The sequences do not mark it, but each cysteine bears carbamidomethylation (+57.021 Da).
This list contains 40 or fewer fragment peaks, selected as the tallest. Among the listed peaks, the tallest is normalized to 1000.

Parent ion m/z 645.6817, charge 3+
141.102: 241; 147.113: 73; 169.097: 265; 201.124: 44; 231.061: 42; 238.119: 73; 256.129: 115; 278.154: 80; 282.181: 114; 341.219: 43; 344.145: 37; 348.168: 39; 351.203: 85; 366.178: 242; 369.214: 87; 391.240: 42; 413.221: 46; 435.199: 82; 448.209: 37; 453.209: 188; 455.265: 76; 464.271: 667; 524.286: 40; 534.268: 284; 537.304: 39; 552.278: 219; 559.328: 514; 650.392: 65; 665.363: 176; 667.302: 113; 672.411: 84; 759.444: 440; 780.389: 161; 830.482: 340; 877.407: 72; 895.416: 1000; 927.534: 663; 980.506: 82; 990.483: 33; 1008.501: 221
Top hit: DLHSVLDDIPASLPALMK [almost certain]
Modified residues: none
Theoretical neutral mass: 1934.0183 Da
Precursor mass error: +2.6 ppm
Cleavages seen: 14 of 17
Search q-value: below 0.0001
Protein's organism: Photorhabdus laumondii
Neutral mass: 1934.023 Da
Residues whose order the peaks leave open: D1-H3, P14-A15
Peak identities: 147.113 [y(1)], 278.154 [y(2)], 391.240 [y(3)], 559.328 [y(5)], 672.411 [y(6)], 759.444 [y(7)], 830.482 [y(8)], 927.534 [y(9)], 464.271 [y(9)^2], 366.178 [b(3)], 453.209 [b(4)], 552.278 [b(5)], 665.363 [b(6)], 780.389 [b(7)], 895.416 [b(8)], 448.209 [b(8)^2], 1008.501 [b(9)], 455.265 [y(9)-H2O^2], 348.168 [b(3)-H2O], 435.199 [b(4)-H2O], 534.268 [b(5)-H2O], 877.407 [b(8)-H2O], 990.483 [b(9)-H2O], 201.124 [a(2)], 524.286 [a(5)], 980.506 [a(9)], 141.102 [int PA-CO], 169.097 [int PA], 231.061 [int DD], 238.119 [int PAS-H2O], 256.129 [int PAS], 282.181 [int IPA], 344.145 [int LDD], 369.214 [int IPAS], 413.221 [int PALM], 537.304 [int PASLPA]

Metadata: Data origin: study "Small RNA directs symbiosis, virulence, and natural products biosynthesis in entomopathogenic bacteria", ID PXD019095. organism=Photorhabdus laumondii. For digestion, trypsin was used. Measured on Q Exactive.